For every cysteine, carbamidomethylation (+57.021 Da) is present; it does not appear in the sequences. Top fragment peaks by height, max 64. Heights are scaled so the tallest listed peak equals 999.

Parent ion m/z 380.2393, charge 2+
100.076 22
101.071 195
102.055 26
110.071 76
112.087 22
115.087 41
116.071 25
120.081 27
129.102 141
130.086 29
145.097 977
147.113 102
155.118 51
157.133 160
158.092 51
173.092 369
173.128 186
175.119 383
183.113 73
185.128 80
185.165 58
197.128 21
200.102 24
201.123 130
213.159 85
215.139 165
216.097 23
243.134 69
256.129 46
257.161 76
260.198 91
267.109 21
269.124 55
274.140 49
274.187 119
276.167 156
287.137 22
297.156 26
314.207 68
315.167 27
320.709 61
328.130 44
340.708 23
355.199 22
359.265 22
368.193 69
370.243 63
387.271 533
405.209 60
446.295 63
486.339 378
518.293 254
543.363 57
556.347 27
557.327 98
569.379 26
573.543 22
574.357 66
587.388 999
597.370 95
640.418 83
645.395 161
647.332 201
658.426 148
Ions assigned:
mz,ion
175.119,y(1)
274.187,y(2)
387.271,y(3)
486.339,y(4)
587.388,y(5)
658.426,y(6)
173.092,b(2)
274.140,b(3)
158.092,y(1)-NH3
257.161,y(2)-NH3
370.243,y(3)-NH3
569.379,y(5)-H2O
640.418,y(6)-H2O
320.709,y(6)-H2O++
256.129,b(3)-H2O
355.199,b(4)-H2O
145.097,a(2)
173.128,int(TV-CO)
183.113,int(TV-H2O)
185.165,int(VL-CO)
201.123,int(TV)
213.159,int(VL)
314.207,int(TVL)
112.087,R-NH3 immonium
Call: TATVLVR - 99%
Modifications: none
Elemental formula: C33H62N10O10
Calculated monoisotopic mass: 758.4650 Da
Precursor mass error: -1.3 ppm
Share of listed intensity explained: 63%
Backbone bonds with an ion: 6 of 6
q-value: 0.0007
Measured neutral mass: 758.464 Da

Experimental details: The proteins underwent trypsin digestion. Source instrument: Q Exactive.